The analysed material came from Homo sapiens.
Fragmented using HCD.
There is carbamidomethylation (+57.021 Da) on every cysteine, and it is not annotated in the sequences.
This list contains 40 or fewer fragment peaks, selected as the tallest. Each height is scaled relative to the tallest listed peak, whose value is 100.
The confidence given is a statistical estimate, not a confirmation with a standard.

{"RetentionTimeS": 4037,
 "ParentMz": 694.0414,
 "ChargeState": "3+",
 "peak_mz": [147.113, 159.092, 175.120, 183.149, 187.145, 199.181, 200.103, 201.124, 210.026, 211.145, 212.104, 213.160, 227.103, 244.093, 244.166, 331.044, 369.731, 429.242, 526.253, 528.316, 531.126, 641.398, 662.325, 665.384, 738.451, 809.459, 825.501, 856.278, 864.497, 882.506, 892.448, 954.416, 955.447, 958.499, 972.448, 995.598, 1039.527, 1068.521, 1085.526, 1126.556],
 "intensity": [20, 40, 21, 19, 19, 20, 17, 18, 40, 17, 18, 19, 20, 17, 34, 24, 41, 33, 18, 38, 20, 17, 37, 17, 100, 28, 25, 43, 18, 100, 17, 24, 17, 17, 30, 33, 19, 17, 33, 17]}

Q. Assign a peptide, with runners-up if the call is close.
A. ENEEGKWVLIGSPLVGQPK, firm

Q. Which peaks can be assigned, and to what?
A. 147.113 is y1 +K | 244.166 is y2 +P | 429.242 is y4 +GQ | 528.316 is y5 +V | 641.398 is y6 +L | 738.451 is y7 +P | 369.731 is y7++ | 882.506 is y9 +GS | 995.598 is y10 +I | 244.093 is b2 +EN | 972.448 is b8 | 1085.526 is b9 +L | 864.497 is y9-H2O | 958.499 is b18-H2O++ | 183.149 is internal PL-CO | 211.145 is internal PL | 213.160 is internal VL | 159.092 is immonium W

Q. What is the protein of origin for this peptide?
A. Integrin alpha-1 (ITGA1, P56199), residues 55 to 73.